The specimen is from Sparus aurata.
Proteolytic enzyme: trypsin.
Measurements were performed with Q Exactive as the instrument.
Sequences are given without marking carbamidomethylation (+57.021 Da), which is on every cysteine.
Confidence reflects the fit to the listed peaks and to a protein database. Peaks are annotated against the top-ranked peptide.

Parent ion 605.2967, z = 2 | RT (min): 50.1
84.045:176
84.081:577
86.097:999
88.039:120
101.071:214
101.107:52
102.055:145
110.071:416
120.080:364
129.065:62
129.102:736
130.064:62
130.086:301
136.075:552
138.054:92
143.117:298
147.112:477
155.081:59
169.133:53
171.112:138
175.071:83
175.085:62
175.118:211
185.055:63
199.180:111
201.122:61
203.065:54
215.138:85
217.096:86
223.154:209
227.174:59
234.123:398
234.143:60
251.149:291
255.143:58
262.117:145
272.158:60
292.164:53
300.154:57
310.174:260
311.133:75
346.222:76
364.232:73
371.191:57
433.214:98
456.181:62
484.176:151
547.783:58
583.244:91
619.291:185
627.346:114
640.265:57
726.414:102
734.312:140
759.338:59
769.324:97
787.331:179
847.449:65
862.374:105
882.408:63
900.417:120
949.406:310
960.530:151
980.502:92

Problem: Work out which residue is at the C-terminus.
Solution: Lysine, i.e. K.

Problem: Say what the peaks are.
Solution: 147.112 y(1); 310.174 y(2); 627.346 y(5); 726.414 y(6); 547.783 y(10)^2; 203.065 b(2); 484.176 b(5); 583.244 b(6); 640.265 b(7); 787.331 b(8); 900.417 b(9); 129.102 y(1)-H2O; 130.086 y(1)-NH3; 292.164 y(2)-H2O; 185.055 b(2)-H2O; 769.324 b(8)-H2O; 882.408 b(9)-H2O; 88.039 a(1); 175.071 a(2); 456.181 a(5); 759.338 a(8); 84.081 imm. K-NH3; 86.097 imm. L/I; 101.107 imm. K; 110.071 imm. H; 120.080 imm. F; 136.075 imm. Y

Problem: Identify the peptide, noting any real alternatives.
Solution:
* DSSGHVGFIYK (confidence 0.99)
Looks chimeric with: NFSQDWSNGR/2 at m/z 605.77, with 175.118 y(1); 262.117 b(2); 433.214 y(4); 619.291 y(5); 862.374 y(7); 949.406 y(8)